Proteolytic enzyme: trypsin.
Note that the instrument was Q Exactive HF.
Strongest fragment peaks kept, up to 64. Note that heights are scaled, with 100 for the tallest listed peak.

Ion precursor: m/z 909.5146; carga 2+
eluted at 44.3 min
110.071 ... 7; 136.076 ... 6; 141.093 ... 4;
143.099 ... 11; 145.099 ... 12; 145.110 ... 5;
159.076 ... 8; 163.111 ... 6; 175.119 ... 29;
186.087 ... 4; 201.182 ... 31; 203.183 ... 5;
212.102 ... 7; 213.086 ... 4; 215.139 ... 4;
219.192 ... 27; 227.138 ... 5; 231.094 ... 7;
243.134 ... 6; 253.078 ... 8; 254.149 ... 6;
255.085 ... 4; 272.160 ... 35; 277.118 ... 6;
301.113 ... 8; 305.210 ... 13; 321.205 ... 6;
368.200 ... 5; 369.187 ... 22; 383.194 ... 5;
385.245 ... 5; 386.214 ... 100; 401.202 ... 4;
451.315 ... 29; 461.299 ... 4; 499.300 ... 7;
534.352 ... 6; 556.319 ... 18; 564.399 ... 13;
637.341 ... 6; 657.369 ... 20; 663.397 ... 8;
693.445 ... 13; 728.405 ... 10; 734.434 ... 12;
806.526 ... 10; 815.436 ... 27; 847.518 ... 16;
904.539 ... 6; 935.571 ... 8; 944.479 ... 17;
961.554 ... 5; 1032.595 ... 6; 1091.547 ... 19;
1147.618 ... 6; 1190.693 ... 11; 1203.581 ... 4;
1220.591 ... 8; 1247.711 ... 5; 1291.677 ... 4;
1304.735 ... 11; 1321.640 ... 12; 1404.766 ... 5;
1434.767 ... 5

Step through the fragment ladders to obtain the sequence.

The precursor's neutral mass is 1817.015 Da, given m/z 909.5146 and charge 2+.

y-ion ladder, read starting at the C-terminus, from H2O plus a proton (19.018):
y1 451.315: +432.297 = K(+304.21)
y2 564.399: +113.084 = L/I
y3 693.445: +129.046 = E
y4 806.526: +113.081 = L/I
y5 935.571: +129.045 = E
y(n) 1190.693: +255.122 = a gap, not read here
y(n) 1247.711: +57.018 = G
y(n) 1304.735: +57.024 = G
Remainder from the last y ion to MH+: 513.29 = a gap, not read here

Stepping through the b ions from the N-terminus, beginning from a proton (1.007):
b2 159.076: +158.069 = a gap that could be A + S, or G + T
b3 272.160: +113.084 = L/I
b4 385.245: +113.085 = L/I

The complement of y 1304.735 lies 129.05 from b 385.245: E

Reading, N- to C-terminus: (158.069 Da)LLEGG(255.122 Da)ELELK(+304.21) (unresolved stretches are given as masses). Mass does not tell L from I, so L stands for either.

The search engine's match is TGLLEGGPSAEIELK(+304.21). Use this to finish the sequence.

- TG: calculated 158.069, observed 158.069
- PSA: calculated 255.122, observed 255.122
Its calculated mass is 1817.009 Da, and the precursor gives 1817.015.

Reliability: 99%
Peak assignments:
  451.315 y1
  564.399 y2
  693.445 y3
  806.526 y4
  935.571 y5
  1190.693 y8
  1247.711 y9
  1304.735 y10
  159.076 b2
  272.160 b3
  385.245 b4
  254.149 b3-H2O
  212.102 internal GGP
  401.202 internal SAEI
  305.210 intact tag